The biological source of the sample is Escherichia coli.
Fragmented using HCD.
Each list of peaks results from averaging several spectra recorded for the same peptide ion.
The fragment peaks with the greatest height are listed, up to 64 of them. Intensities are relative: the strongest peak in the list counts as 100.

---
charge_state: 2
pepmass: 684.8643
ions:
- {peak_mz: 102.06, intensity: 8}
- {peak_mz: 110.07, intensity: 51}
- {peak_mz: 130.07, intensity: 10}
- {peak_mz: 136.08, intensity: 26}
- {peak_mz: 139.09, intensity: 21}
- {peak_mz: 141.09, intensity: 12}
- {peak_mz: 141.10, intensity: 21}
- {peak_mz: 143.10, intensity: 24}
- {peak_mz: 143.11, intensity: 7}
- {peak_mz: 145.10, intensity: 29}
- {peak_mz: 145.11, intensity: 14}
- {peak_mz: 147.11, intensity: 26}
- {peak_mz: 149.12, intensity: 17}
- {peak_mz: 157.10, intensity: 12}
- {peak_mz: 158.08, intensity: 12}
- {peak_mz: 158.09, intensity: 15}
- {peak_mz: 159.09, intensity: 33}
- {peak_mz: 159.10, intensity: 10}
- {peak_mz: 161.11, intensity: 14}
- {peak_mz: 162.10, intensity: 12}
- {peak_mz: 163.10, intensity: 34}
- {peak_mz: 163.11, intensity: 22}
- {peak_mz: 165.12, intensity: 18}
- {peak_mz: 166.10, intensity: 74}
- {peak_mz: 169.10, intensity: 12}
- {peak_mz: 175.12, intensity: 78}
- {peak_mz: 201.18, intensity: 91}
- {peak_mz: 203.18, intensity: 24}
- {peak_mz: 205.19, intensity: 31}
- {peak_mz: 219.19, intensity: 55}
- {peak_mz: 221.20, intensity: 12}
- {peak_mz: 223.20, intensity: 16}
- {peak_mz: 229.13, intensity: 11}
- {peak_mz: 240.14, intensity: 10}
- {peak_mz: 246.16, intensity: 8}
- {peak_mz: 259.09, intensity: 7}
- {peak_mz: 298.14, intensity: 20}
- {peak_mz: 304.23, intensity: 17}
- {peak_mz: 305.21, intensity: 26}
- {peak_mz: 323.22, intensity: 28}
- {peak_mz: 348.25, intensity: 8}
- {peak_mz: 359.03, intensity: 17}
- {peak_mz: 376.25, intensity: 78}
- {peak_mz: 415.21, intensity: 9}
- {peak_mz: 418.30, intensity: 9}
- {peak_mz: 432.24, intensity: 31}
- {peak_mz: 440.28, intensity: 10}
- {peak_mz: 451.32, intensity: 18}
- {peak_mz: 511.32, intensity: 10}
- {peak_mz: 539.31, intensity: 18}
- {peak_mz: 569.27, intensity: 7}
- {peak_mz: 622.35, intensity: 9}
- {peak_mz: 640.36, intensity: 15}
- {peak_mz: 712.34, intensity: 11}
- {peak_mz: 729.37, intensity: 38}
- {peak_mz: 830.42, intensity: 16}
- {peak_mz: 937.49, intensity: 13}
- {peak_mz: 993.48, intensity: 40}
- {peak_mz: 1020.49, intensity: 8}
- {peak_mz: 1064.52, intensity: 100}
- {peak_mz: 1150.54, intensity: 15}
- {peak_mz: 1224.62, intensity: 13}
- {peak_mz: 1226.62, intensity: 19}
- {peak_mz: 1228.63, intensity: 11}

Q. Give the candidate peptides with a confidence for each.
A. [+304.2054]-AYTPAEWAR (prob. 99%)

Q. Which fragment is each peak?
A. 175.12 y1; 376.25 b1; 993.48 y8; 729.37 y6; 159.09 immonium W; 432.24 y3; 136.08 immonium Y; 305.21 cleaved tag; 298.14 internal PAE; 539.31 b2; 830.42 y7; 158.09 y1-NH3; 640.36 b3; 937.49 b6; 712.34 y6-NH3; 229.13 y2-NH3; 511.32 a2; 415.21 y3-NH3; 622.35 b3-H2O; 348.25 a1; 102.06 immonium E; 246.16 y2

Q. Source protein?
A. Acid stress protein IbaG (ibaG, P0A9W6), residues 69 to 77.